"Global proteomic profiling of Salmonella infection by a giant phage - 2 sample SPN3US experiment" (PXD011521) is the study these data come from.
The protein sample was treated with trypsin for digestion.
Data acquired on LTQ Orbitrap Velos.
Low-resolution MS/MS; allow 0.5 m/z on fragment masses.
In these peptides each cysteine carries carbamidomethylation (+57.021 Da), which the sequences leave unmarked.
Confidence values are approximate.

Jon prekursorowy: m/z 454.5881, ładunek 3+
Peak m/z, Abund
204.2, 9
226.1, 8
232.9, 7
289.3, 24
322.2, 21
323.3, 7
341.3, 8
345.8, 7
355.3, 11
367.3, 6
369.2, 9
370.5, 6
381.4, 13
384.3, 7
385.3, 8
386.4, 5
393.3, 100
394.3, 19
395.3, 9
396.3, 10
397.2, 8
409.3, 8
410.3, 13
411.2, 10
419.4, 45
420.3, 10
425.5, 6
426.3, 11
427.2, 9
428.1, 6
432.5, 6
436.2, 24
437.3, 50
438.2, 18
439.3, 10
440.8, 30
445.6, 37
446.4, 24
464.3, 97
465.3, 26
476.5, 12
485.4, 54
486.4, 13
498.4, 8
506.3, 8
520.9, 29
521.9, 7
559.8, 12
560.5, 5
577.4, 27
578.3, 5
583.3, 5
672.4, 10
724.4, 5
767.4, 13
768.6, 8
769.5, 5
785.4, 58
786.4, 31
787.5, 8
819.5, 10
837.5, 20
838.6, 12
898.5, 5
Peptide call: ENPFIALLAAFR
Confidence: 50%
Next best: ENPFLALLAAFR - 50%
Observed mass: 1360.742 Da
Identified fragments for the leading candidate: [(226.1, "b2-H2O"), (289.3, "y5²⁺"), (322.2, "y2"), (345.8, "y6²⁺"), (381.4, "y7²⁺"), (384.3, "b7-H2O²⁺"), (393.3, "y3"), (394.3, "y3+i"), (440.8, "b8-H2O²⁺"), (446.4, "y4-H2O"), (464.3, "y4"), (465.3, "y4+i"), (476.5, "b9-H2O²⁺"), (485.4, "b9²⁺"), (520.9, "b10²⁺"), (559.8, "y10²⁺"), (577.4, "y5"), (578.3, "y5+i"), (583.3, "b5-H2O"), (672.4, "b6"), (767.4, "b7-H2O"), (768.6, "b7-H2O+i"), (785.4, "b7"), (786.4, "b7+i"), (898.5, "b8")]